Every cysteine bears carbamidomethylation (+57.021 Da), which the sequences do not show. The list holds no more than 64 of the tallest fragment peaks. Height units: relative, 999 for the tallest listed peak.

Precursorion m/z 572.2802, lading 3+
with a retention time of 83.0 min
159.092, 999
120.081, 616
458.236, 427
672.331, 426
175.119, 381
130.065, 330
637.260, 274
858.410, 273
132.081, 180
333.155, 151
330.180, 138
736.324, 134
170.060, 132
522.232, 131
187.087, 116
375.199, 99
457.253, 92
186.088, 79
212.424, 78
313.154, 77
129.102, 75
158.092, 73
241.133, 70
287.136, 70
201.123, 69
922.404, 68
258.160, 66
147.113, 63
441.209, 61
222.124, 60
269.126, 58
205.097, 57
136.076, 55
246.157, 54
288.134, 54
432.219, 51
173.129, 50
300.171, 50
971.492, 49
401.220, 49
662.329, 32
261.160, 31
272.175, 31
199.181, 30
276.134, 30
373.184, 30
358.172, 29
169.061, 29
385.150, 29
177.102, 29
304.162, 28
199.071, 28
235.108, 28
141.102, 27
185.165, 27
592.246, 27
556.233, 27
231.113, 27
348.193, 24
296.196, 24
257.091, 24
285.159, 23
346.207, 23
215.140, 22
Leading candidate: FGQFSLLWVDM[+15.9949]AER (very high, 99%)
Mods: oxidation on M11 | Molecular formula: C79H115N19O22S | Mass error: +0.2 ppm | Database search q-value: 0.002 | Measured neutral mass: 1713.819 Da
Interpreted peaks:
- immonium F, 120.081
- y1-NH3, 158.092
- immonium W, 159.092
- int. SL-CO, 173.129
- y1, 175.119
- a2, 177.102
- int. GQ, 186.088
- b2-H2O, 187.087
- int. SL, 201.123
- b2, 205.097
- int. FS, 235.108
- int. LW-CO, 272.175
- int. QF, 276.134
- y2-NH3, 287.136
- int. LW, 300.171
- y2, 304.162
- int. FSL-H2O, 330.180
- b3, 333.155
- int. FSL, 348.193
- y3-NH3, 358.172
- y3, 375.199
- y4-CH4SO, 458.236
- y4, 522.232
- y5, 637.260
- b6-H2O, 662.329
- y6-CH4SO, 672.331
- y6, 736.324
- y7-CH4SO, 858.410
- y7, 922.404
- y8-CH4SO, 971.492

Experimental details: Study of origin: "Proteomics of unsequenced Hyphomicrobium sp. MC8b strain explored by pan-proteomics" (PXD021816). Sample from Hyphomicrobium sp. MC8b. Recorded for this sample: strain: MC8b; material: cells; medium: mineral minimal medium; time: exponential phase; genome: PRJEB40967. The protease here was trypsin. Spectrometer: Q Exactive HF.